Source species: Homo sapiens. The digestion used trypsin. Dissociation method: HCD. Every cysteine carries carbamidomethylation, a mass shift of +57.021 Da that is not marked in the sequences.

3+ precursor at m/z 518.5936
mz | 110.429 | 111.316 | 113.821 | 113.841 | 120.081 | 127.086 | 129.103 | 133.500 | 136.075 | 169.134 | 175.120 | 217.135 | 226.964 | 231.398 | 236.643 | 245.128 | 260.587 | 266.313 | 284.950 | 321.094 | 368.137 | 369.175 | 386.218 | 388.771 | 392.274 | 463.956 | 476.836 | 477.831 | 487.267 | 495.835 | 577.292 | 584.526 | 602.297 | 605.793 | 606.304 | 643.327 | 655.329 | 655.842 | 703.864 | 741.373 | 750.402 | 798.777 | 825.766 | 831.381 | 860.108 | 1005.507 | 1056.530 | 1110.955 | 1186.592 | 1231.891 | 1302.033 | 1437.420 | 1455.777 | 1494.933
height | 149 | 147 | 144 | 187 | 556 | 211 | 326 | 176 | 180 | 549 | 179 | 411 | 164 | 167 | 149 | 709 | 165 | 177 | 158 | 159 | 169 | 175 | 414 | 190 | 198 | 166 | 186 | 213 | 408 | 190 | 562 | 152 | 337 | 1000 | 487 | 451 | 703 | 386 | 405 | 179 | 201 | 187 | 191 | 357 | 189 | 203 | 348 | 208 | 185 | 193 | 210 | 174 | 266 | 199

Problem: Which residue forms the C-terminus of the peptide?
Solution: Arginine, R.

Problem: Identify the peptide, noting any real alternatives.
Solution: FPVGPPKNDDTPNR (confidence 99%)

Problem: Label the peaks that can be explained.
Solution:
- immonium F, 120.081
- y1, 175.120
- a2, 217.135
- b2, 245.128
- y3, 386.218
- y4, 487.267
- y10^2+, 577.292
- y5, 602.297
- y11^2+, 605.793
- y12^2+, 655.329
- y13^2+, 703.864
- y7, 831.381
- y9, 1056.530

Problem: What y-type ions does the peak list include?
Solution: y1, y3, y4, y5, y7, y9, y10, y11, y12 and y13.

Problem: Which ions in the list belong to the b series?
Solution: b2.

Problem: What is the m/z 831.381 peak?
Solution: The ion at m/z 831.381 is y7, corresponding to the last 7 residues (NDDTPNR), charge 1+.